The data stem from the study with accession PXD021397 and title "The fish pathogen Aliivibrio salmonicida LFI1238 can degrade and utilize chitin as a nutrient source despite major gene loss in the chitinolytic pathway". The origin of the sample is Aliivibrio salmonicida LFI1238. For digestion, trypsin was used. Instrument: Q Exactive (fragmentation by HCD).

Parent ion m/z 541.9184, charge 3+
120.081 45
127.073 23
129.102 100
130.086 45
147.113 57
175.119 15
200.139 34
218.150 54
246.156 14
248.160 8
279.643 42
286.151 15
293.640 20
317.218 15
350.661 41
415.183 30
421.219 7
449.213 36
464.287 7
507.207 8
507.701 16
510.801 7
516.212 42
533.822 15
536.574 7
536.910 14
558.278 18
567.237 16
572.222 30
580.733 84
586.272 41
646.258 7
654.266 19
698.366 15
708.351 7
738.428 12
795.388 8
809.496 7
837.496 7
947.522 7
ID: REYHNESDEFVAK, 0.99
Modifications: none | Formula: C70H102N20O25 | Intensity explained: 78% | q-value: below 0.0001 | Protein: Triosephosphate isomerase (tpiA, B6EPI8) | Residues: 101-113 | Species: Aliivibrio salmonicida | Measured neutral mass: 1622.733 Da | Order not shown by the fragments: R1-E2
Ion assignments: y1 at 147.113 | y2 at 218.150 | y3 at 317.218 | y4 at 464.287 | y6 at 708.351 | y7 at 795.388 | b2 at 286.151 | b3 at 449.213 | b4 at 586.272 | b4++ at 293.640 | b5++ at 350.661 | b6++ at 415.183 | b8++ at 516.212 | b9++ at 580.733 | b10++ at 654.266 | y1-H2O at 129.102 | y1-NH3 at 130.086 | y2-H2O at 200.139 | b8-H2O++ at 507.207 | b8-NH3++ at 507.701 | b9-NH3++ at 572.222 | a3 at 421.219 | a4 at 558.278 | immonium F at 120.081